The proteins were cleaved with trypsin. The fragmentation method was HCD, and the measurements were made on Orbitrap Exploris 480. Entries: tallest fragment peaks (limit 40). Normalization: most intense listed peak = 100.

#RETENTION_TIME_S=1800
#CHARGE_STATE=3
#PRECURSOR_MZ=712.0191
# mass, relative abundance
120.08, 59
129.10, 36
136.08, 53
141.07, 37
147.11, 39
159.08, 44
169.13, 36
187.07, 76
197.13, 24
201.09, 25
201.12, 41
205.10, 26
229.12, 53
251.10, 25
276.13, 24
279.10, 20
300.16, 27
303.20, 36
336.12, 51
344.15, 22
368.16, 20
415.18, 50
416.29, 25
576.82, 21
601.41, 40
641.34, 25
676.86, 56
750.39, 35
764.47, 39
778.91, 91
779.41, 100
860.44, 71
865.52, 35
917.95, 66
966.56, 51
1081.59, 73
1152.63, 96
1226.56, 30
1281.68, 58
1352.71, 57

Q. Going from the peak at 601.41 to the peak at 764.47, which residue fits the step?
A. With a residue mass of 163.06, tyrosine (Y) matches the gap of 163.06.

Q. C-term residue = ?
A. K = lysine.

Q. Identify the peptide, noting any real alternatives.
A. ADIDYGFAEADTTYGKIGVK (0.99)

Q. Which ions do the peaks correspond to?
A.
y1: 147.11
y3: 303.20
y4: 416.29
y6: 601.41
y7: 764.47
y8: 865.52
y9: 966.56
y10: 1081.59
y11: 1152.63
y11++: 576.82
y12: 1281.68
y12++: 641.34
y13: 1352.71
y13++: 676.86
y14++: 750.39
y15++: 778.91
y16++: 860.44
y17++: 917.95
b2: 187.07
b3: 300.16
b4: 415.18
y1-H2O: 129.10
a2: 159.08
internal-AE: 201.09
internal-DI-CO: 201.12
internal-GF: 205.10
internal-DI: 229.12
internal-DY-CO: 251.10
internal-GFA: 276.13
internal-DY: 279.10
internal-DYG: 336.12
internal-DID: 344.15
internal-YGF: 368.16
immonium F: 120.08
immonium Y: 136.08
y15++ isotope: 779.41

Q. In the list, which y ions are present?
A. y1, y3, y4, y6, y7, y8, y9, y10, y11, y12, y13, y14, y15, y16 and y17.